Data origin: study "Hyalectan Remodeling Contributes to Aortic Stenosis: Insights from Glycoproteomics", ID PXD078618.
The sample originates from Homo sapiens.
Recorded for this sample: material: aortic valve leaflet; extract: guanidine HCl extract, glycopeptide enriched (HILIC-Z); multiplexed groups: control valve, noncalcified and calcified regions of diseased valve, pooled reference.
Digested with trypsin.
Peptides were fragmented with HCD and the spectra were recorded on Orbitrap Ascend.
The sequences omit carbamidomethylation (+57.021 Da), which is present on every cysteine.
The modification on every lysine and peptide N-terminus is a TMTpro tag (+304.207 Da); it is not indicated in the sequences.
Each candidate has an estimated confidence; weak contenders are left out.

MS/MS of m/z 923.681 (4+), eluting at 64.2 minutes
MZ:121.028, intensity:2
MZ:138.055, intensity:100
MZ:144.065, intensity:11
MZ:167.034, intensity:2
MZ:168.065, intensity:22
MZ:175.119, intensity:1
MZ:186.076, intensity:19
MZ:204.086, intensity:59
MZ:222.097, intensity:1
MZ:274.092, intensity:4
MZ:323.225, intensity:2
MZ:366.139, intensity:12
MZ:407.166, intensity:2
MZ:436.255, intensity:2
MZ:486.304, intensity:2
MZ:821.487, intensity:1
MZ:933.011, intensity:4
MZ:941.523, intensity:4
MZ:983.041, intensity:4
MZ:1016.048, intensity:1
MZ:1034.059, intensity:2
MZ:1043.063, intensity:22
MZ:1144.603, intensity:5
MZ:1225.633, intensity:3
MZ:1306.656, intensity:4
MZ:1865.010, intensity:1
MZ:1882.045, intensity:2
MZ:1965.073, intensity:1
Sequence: MIENGSLSFLPTLR with an N-glycan of about 1810 Da, composition not settled - fairly high, 90%
Annotated peaks:
| m/z | ion |
|---|---|
| 138.055 | oxonium HexNAc fragment |
| 204.086 | oxonium HexNAc |
| 1043.063 | Y1++ |
| 168.065 | oxonium HexNAc-2H2O |
| 186.076 | oxonium HexNAc-H2O |
| 366.139 | oxonium HexHexNAc |
| 144.065 | oxonium HexNAc fragment |
| 1144.603 | Y2++ |
| 941.523 | Y0++ |
| 1306.656 | Y4++ |
| 1225.633 | Y3++ |
| 486.304 | y4 |
| 1882.045 | Y0 |
| 436.255 | b1 |
| 175.119 | y1 |